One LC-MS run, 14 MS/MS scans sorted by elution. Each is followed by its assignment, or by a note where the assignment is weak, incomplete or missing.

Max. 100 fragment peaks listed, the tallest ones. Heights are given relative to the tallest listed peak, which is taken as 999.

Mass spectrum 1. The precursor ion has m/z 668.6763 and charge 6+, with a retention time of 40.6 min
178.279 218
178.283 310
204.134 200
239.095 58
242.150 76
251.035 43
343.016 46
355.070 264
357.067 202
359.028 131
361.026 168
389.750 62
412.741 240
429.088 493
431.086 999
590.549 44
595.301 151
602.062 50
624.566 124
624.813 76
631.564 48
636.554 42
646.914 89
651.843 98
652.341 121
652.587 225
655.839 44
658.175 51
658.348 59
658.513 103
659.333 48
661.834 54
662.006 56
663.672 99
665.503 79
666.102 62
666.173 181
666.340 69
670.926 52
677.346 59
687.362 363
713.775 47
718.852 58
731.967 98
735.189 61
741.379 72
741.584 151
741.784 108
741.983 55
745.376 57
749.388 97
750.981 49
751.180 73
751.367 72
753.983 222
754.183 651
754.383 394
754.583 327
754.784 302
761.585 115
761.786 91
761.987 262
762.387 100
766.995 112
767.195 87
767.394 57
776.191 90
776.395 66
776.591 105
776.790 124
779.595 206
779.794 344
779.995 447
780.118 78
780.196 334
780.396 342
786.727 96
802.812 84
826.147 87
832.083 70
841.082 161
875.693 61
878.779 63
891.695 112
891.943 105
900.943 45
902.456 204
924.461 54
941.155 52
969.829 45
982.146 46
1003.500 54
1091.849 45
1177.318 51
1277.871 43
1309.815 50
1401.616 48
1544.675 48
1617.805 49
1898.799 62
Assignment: IQLRPVAIDEERFENRPM[Oxidation]M[Oxidation]YIALSYDHRIVDGK, 0.90
Modifications: oxidation on M18 and oxidation on M19 | Mass error: -1.3 ppm | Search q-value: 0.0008
Assigned peaks: 204.134 y2, 242.150 b2, 389.750 b7^2+, 412.741 y7^2+, 595.301 y10^2+, 651.843 y11^2+, 652.341 y11^2+ M+1, 687.362 y12^2+, 786.727 b19^3+, 841.082 b20^3+, 878.779 b21^3+, 902.456 b22^3+

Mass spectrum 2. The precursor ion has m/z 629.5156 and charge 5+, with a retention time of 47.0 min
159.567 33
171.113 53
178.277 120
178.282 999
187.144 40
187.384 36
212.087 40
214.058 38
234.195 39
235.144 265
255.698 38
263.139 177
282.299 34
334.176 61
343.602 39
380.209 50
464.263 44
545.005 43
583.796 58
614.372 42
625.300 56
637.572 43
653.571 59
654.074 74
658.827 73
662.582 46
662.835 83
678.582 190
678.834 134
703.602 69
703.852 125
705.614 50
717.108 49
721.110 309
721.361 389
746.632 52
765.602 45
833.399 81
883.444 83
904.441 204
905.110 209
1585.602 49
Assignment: YVAVTLEM[Oxidation]IHM[Oxidation]ASLVHDDVIDDAELRR, 0.60
Assigned peaks: 235.144 a2, 263.139 b2, 334.176 b3, 380.209 y6^2+, 658.827 y11^2+, 904.441 y23^3+

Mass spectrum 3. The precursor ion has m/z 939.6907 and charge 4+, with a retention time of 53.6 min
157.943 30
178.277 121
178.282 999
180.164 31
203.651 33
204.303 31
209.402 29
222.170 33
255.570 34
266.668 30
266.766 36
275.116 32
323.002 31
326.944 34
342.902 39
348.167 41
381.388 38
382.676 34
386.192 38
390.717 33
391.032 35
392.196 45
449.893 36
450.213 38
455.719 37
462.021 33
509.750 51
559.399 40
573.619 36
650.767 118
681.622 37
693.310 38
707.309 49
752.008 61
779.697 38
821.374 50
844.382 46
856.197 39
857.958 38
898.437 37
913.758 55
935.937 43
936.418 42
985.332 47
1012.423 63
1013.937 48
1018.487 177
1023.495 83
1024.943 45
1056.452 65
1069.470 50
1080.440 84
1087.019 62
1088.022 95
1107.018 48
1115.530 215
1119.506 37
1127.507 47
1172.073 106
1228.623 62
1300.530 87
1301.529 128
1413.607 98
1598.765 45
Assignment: FNHEFEFEYGLIGGAAIDEHHNPLPEETVAAC[+71.0371]K, 0.90
Assigned peaks: 392.196 y3, 509.750 y9^2+, 650.767 b10^2+, 707.309 b11^2+, 1018.487 y9, 1080.440 b8, 1087.019 y20^2+, 1107.018 y21-NH3^2+, 1115.530 y21^2+, 1172.073 y22^2+, 1228.623 y11, 1300.530 b10, 1301.529 b10 M+1, 1413.607 b11, 1598.765 y14-H2O

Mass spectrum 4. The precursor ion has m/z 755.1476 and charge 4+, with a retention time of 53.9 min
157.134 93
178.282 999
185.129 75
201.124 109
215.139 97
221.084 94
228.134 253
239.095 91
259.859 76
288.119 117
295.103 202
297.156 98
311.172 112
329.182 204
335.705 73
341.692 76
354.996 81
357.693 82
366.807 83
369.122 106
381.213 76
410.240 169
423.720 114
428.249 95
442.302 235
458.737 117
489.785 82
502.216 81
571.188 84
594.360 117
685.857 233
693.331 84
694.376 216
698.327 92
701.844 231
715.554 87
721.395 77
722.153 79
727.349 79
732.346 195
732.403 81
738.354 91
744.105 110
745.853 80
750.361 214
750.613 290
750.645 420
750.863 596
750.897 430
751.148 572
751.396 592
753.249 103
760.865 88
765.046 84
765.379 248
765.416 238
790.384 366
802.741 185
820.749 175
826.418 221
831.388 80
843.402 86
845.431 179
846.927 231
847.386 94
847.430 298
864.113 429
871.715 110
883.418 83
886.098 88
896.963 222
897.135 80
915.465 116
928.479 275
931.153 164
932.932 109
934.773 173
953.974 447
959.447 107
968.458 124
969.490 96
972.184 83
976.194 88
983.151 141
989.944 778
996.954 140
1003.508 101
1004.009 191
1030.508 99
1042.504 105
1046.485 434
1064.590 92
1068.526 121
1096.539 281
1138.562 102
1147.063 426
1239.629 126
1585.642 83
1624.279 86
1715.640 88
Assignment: LNTVIAITGEVDVIADTSHVYTLHNGHK, 0.90
Modifications: none | Mass error: -0.2 ppm | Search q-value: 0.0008
Assigned peaks: 228.134 b2, 288.119 TGE internal, 311.172 b3-H2O, 329.182 b3, 410.240 b4-H2O, 428.249 b4, 594.360 b6-H2O, 745.853 y13-H2O^2+, 750.645 precursor-H2O^4+, 750.897 precursor-NH3^4+, 751.148 precursor-NH3^4+ M+1, 751.396 precursor-NH3^4+ M+2, 765.046 y21^3+, 790.384 y14^2+, 802.741 y22^3+, 826.418 y23^3+, 846.927 y15^2+, 847.430 y15^2+ M+1, 864.113 y24^3+, 897.135 y25^3+, 953.974 y17^2+, 969.490 y8, 1003.508 y18^2+, 1004.009 y18^2+ M+1, 1096.539 y20^2+, 1147.063 y21^2+

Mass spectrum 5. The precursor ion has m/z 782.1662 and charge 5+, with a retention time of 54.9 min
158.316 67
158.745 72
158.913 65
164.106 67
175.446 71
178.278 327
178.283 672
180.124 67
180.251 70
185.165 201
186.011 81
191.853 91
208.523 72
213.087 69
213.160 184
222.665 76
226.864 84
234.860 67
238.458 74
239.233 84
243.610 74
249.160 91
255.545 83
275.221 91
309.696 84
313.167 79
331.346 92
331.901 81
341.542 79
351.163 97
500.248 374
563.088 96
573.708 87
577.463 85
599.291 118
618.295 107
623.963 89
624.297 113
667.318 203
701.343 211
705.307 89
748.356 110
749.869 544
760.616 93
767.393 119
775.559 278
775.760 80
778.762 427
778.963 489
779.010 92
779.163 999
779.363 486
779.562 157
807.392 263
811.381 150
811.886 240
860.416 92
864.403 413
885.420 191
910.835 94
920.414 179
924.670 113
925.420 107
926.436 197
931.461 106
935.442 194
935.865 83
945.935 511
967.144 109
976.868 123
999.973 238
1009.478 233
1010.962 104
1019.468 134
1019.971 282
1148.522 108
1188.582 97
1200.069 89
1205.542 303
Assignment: VLYIDTDAHHGDGVQFTFYDNPDVC[+71.0371]TLSIHETGR, 0.60
Assigned peaks: 185.165 a2, 213.160 b2, 500.248 y13^3+, 599.291 y5, 623.963 b17^3+, 624.297 b17^3+ M+1, 701.343 y12^2+, 749.869 y13^2+, 778.762 precursor-NH3^5+, 778.963 precursor-NH3^5+ M+1, 779.163 precursor-NH3^5+ M+2, 779.363 precursor-NH3^5+ M+3, 811.381 b15^2+, 811.886 b15^2+ M+1, 864.403 y15^2+, 926.436 b17-H2O^2+, 935.442 b17^2+, 945.935 y16^2+, 999.973 b18-H2O^2+, 1010.962 y17-NH3^2+, 1019.468 y17^2+, 1019.971 y17^2+ M+1

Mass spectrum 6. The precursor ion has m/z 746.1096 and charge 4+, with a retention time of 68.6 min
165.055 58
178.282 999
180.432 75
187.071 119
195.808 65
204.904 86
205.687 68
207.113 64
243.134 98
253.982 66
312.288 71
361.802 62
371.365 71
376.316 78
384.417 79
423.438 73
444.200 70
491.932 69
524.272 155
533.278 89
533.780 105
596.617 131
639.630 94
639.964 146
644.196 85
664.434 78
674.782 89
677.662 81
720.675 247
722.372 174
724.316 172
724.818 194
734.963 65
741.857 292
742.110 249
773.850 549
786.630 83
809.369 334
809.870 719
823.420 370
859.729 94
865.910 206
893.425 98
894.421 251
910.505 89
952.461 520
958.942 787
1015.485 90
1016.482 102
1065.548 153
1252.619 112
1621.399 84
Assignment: NAHDEGFYREEVVALGELETDEAFLK, 0.90
Modifications: none | Mass error: +0.1 ppm | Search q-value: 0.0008
Assigned peaks: 187.071 EG internal, 243.134 EL internal, 524.272 y9-H2O^2+, 533.278 y9^2+, 533.780 y9^2+ M+1, 596.617 b16^3+, 639.630 b17^3+, 639.964 b17^3+ M+1, 674.782 b11^2+, 722.372 y6, 724.316 b12^2+, 724.818 b12^2+ M+1, 741.857 precursor-NH3^4+, 742.110 precursor-NH3^4+ M+1, 773.850 b13^2+, 809.369 b14^2+, 823.420 y7, 865.910 b15^2+, 894.421 b16^2+, 952.461 y8, 958.942 b17^2+, 1015.485 b18^2+, 1065.548 y9

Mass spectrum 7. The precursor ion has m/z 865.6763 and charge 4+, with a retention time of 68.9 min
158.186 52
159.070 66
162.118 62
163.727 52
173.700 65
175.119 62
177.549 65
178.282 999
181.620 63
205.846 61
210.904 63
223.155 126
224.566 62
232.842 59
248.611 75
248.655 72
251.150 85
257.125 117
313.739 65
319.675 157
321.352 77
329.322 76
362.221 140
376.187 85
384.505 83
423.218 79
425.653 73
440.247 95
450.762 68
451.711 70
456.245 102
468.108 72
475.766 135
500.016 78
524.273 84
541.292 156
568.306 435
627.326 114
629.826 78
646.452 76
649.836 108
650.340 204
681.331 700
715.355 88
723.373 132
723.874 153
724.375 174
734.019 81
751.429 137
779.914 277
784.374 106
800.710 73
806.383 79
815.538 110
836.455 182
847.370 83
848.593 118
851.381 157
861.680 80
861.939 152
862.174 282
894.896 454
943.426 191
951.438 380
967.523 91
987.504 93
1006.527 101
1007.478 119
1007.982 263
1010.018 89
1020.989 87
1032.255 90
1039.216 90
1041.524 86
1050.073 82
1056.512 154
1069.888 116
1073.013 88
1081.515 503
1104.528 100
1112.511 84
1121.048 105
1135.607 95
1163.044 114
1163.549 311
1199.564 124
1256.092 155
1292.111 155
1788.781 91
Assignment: RMPVGPIQANAYFLISDDQC[+71.0371]LIFDPGGEGHK, 0.90
Assigned peaks: 257.125 ANA internal, 319.675 b6^2+, 376.187 IFD internal, 440.247 b8^2+, 475.766 b9^2+, 541.292 b5, 568.306 b11^2+, 649.836 b12^2+, 681.331 y7, 723.373 b13^2+, 723.874 b13^2+ M+1, 724.375 b13^2+ M+2, 751.429 b7, 779.914 b14^2+, 836.455 b15^2+, 851.381 y15^2+, 894.896 y16^2+, 943.426 y9, 951.438 y17^2+, 1007.982 y18^2+, 1056.512 y10, 1081.515 y19^2+, 1135.607 b11, 1163.044 y20^2+, 1163.549 y20^2+ M+1, 1788.781 y16

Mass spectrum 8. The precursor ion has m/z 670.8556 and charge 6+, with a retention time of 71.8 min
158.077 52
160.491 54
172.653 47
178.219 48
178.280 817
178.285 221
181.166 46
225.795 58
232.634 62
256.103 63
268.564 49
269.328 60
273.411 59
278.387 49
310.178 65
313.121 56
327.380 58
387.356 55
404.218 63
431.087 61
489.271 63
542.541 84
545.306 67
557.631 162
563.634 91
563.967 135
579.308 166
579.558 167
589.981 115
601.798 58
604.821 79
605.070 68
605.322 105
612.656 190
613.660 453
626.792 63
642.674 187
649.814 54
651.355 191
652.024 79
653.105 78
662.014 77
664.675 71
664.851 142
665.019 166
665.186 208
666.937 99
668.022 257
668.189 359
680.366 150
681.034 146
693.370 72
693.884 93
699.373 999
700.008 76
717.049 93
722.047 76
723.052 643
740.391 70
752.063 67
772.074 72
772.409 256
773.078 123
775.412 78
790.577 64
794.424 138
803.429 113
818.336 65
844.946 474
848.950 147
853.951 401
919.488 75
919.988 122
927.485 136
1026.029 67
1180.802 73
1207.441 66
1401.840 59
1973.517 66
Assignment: DIKPDIVLVHGDTTTTFAGSLAAFYHQIAVGHVEAGLR, 0.90
Modifications: none | Mass error: -0.1 ppm | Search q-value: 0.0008
Assigned peaks: 545.306 y5, 589.981 y16^3+, 613.660 y17^3+, 651.355 y18^3+, 668.022 precursor-NH3^6+, 668.189 precursor-NH3^6+ M+1, 680.366 y19^3+, 693.370 b13-H2O^2+, 693.884 y13^2+, 699.373 y20^3+, 723.052 y21^3+, 772.074 y22^3+, 775.412 y14^2+, 794.424 b15-H2O^2+, 803.429 b15^2+, 844.946 b16-H2O^2+, 848.950 y15^2+, 853.951 b16^2+, 919.988 y17^2+, 927.485 b17^2+, 1026.029 b20-H2O^2+

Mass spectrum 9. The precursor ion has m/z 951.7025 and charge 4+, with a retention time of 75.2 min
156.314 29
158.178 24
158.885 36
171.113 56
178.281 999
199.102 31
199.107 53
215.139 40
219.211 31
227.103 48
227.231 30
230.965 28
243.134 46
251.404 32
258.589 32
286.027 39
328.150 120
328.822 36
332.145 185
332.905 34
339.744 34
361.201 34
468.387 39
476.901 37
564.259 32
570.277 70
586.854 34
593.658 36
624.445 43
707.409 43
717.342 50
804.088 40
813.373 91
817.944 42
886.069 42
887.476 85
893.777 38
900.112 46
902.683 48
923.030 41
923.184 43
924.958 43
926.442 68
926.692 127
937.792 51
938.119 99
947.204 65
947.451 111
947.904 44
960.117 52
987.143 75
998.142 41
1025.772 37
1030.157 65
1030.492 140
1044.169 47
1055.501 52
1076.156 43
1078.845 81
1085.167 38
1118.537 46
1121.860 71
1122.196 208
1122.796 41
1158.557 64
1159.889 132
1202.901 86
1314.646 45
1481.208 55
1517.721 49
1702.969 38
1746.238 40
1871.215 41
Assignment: TPEIEFEFDESIDYGNRIETLIHELHSEKPSE, 0.90
Modifications: none | Mass error: -1.1 ppm | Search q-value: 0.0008
Assigned peaks: 171.113 a2, 199.107 b2, 328.150 b3, 332.145 y3, 570.277 b5, 717.342 b6, 813.373 y7, 926.442 y31^4+, 926.692 y31^4+ M+1, 937.792 y24^3+, 938.119 y24^3+ M+1, 947.204 precursor-H2O^4+, 947.451 precursor-NH3^4+, 960.117 b24^3+, 1055.501 y9, 1078.845 y27^3+, 1121.860 y28^3+, 1122.196 y28^3+ M+1

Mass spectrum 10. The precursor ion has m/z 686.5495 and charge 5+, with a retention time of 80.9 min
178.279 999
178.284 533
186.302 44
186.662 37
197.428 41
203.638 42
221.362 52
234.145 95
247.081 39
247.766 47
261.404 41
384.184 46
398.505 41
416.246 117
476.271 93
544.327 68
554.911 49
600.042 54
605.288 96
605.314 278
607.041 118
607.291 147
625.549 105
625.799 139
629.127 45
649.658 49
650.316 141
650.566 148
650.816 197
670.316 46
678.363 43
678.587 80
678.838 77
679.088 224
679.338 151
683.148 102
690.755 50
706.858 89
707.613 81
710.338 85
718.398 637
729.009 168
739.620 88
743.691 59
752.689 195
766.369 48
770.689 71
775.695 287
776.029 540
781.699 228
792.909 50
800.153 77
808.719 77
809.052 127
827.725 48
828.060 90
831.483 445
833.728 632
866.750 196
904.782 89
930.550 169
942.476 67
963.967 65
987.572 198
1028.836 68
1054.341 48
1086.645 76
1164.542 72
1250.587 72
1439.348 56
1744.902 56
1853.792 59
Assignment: HSDTEHVLLFDMHHIISDGASVGVLIEELSK, 0.90
Modifications: none | Mass error: +0.8 ppm | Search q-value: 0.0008
Assigned peaks: 234.145 y2, 416.246 y7^2+, 476.271 y4, 605.314 y5, 683.148 precursor-NH3^5+, 718.398 y6, 729.009 b19^3+, 752.689 b20^3+, 781.699 b21^3+, 831.483 y7, 833.728 b23^3+, 866.750 b24^3+, 930.550 y8, 987.572 y9, 1086.645 y10

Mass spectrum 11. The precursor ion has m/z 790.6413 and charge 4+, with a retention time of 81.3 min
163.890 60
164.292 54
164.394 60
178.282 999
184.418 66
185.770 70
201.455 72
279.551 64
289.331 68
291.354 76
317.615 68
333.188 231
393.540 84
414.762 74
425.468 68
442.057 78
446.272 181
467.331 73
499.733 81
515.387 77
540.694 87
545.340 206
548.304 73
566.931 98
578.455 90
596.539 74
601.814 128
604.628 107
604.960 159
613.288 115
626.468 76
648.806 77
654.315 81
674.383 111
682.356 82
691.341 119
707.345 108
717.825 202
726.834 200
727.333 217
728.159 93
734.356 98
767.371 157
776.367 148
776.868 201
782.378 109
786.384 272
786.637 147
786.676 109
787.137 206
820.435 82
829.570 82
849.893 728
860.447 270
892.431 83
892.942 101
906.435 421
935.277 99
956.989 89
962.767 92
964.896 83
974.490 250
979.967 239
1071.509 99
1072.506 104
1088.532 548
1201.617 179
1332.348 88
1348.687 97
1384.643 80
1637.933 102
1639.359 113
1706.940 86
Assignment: DLHTVHM[Oxidation]FLDASSVEIFINNGEEVLSAR, 0.90
Modifications: oxidation on M7 | Mass error: +0.6 ppm | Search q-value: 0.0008
Assigned peaks: 333.188 y3, 446.272 y4, 545.340 y5, 566.931 b15^3+, 604.628 b16^3+, 604.960 b16^3+ M+1, 613.288 b10^2+, 648.806 b11^2+, 674.383 y6, 691.341 b18^3+, 726.834 b13-H2O^2+, 727.333 b13-H2O^2+ M+1, 767.371 b20^3+, 776.367 b14-H2O^2+, 776.868 b14-H2O^2+ M+1, 786.384 b21^3+, 849.893 b15^2+, 860.447 y8, 906.435 b16^2+, 974.490 y9, 979.967 b17^2+, 1071.509 y10-NH3, 1072.506 y10-NH3 M+1, 1088.532 y10, 1201.617 y11, 1348.687 y12

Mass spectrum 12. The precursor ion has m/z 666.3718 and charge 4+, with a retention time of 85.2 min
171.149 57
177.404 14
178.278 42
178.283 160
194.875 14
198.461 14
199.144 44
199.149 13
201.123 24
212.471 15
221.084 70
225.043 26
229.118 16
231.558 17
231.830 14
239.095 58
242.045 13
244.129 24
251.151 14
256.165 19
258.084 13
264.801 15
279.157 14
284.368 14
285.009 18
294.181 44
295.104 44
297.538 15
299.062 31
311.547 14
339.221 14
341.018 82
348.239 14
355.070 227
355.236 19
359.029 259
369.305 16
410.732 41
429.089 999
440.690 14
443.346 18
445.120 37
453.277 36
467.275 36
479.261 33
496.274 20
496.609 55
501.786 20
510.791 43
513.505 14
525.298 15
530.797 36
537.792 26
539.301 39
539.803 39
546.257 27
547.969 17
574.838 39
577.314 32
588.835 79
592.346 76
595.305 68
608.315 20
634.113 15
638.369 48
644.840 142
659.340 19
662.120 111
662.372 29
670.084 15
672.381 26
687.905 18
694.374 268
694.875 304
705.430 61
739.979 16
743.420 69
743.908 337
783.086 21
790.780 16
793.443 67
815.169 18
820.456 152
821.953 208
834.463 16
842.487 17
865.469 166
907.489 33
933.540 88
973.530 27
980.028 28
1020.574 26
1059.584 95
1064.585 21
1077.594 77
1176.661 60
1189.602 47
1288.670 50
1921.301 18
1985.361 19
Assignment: VEHLLIDLSGVVVVDTMVAHQIFK, 0.99
Modifications: none | Mass error: +0.6 ppm | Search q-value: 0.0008
Assigned peaks: 171.149 VV-CO internal, 199.144 VV internal, 201.123 a2, 229.118 b2, 244.129 SGV internal, 251.151 HL internal, 256.165 GVV internal, 294.181 y2, 355.236 GVVV internal, 410.732 b7^2+, 467.275 b8^2+, 479.261 b4, 496.274 y13^3+, 501.786 b9-H2O^2+, 510.791 b9^2+, 537.792 y9^2+, 539.301 b10^2+, 539.803 b10^2+ M+1, 577.314 y16^3+, 588.835 b11^2+, 592.346 b5, 595.305 y10^2+, 638.369 b12^2+, 644.840 y11^2+, 662.120 precursor-NH3^4+, 662.372 precursor-NH3^4+ M+1, 672.381 y5, 687.905 b13^2+, 694.374 y12^2+, 694.875 y12^2+ M+1, 705.430 b6, 743.420 y6, 743.908 y13^2+, 793.443 y14^2+, 820.456 b7, 821.953 y15^2+, 842.487 y7, 865.469 y16^2+, 933.540 b8, 973.530 y8, 1020.574 b9, 1059.584 b10-H2O, 1064.585 b20^2+, 1077.594 b10, 1176.661 b11, 1189.602 y10, 1288.670 y11

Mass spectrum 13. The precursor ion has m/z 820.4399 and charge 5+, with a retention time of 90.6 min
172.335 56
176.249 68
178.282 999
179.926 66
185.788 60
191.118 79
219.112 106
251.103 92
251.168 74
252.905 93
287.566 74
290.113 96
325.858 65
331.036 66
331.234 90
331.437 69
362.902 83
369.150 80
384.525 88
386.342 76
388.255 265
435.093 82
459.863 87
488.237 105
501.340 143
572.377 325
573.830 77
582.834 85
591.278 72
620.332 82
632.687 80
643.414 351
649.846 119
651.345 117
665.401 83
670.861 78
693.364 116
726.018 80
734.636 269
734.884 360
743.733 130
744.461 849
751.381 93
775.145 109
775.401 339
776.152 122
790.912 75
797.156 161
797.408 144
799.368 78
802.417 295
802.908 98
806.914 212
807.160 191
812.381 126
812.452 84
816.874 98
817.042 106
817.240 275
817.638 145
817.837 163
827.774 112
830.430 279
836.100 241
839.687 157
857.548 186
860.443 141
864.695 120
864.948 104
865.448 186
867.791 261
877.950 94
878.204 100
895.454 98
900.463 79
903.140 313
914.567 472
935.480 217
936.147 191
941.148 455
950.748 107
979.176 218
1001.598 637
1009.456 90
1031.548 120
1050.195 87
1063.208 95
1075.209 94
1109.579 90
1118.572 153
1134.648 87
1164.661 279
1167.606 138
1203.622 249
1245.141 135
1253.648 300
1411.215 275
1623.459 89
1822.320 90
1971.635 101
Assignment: ALILHADHELNASTFTARVC[+71.0371]VATLSDIYSGITAAIGALK, 0.90
Assigned peaks: 331.234 y3, 388.255 y4, 501.340 y5, 572.377 y6, 573.830 y12-H2O^2+, 582.834 y12^2+, 643.414 y7, 649.846 b12^2+, 693.364 b13^2+, 734.884 b14-H2O^2+, 744.461 y8, 802.417 b22^3+, 817.042 precursor-NH3^5+, 817.240 precursor-NH3^5+ M+1, 836.100 b23^3+, 857.548 y9, 914.567 y10, 941.148 b26^3+, 1001.598 y11, 1164.661 y12, 1167.606 b21^2+, 1245.141 b23-NH3^2+, 1253.648 b23^2+, 1411.215 b26^2+

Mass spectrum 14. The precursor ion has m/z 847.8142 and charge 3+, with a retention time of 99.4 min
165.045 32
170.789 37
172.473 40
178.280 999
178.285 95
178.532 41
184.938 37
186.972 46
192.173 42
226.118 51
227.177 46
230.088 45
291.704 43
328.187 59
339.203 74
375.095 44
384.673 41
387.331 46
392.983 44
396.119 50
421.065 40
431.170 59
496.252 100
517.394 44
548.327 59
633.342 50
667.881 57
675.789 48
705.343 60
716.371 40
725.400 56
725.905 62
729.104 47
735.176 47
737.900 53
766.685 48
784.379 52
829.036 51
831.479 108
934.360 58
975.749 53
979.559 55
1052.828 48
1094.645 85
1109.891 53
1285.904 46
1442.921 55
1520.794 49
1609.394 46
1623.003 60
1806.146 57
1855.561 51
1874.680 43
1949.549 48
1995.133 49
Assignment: VAGGVKLDEPAIDLAIVISIASSFR, 0.60
Assigned peaks: 496.252 y4, 633.342 b13^2+, 725.400 b15^2+, 725.905 b15^2+ M+1, 831.479 b17^2+, 979.559 y9

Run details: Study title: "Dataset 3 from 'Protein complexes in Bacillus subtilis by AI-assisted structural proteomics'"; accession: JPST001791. The sample is from Bacillus subtilis subsp. subtilis str. 168. Cells crosslinked in suspension with DSSO, lysed; soluble proteome fractionated by protein SEC into pools; tryptic digestion; crosslinked peptides enriched by SCX and separated by peptide SEC; Orbitrap Fusion Lumos or Q Exactive HF LC-MS/MS. Conditions of this sample: strain: 168; material: cells, soluble proteome; treatment: in-cell crosslinking with DSSO; extract: crosslinked peptides enriched by cation exchange and size exclusion chromatography. The protease here was trypsin. Instrument = Orbitrap Fusion Lumos.